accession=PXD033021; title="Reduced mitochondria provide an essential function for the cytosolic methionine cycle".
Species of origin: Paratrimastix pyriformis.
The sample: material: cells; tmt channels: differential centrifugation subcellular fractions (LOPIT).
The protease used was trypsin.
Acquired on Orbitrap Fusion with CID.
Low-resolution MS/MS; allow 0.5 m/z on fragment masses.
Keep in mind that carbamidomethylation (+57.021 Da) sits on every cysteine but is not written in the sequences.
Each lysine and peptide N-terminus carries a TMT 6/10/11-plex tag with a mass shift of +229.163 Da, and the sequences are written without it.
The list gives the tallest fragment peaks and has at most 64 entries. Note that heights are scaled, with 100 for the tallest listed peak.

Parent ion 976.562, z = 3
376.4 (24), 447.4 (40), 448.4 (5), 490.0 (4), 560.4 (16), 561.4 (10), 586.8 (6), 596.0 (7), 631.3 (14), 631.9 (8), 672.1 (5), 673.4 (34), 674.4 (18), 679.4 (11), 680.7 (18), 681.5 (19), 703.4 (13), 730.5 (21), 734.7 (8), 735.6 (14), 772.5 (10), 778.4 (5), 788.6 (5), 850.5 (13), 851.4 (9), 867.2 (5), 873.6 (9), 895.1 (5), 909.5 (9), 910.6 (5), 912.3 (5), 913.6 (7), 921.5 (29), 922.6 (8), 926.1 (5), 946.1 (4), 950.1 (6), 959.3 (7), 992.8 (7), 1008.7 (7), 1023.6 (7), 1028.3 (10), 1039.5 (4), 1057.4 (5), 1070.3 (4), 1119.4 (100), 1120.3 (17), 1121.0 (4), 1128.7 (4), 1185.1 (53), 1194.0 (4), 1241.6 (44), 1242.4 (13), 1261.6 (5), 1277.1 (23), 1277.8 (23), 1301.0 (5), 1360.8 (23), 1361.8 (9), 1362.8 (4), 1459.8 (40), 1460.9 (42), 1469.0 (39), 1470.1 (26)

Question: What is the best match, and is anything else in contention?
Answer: LSMAAFAGPDAVVPAQDLATVLLAK [very high, 99%]

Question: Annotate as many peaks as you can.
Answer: 376.4: y1; 447.4: y2; 560.4: y3; 673.4: y4; 772.5: y5; 873.6: y6; 1301.0: y10; 1469.0: y12; 703.4: b5; 850.5: b6; 921.5: b7; 1261.6: b11; 1360.8: b12; 1459.8: b13; 730.5: b13^2; 992.8: b18^2; 1028.3: b19^2; 1185.1: b22^2; 1241.6: b23^2; 1277.1: b24^2; 672.1: b12-H2O^2; 1119.4: b21-H2O^2; 448.4: y2 iso1; 674.4: y4 iso1; 851.4: b6 iso1; 922.6: b7 iso1; 1361.8: b12 iso1; 1460.9: b13 iso1; 1470.1: y12 iso1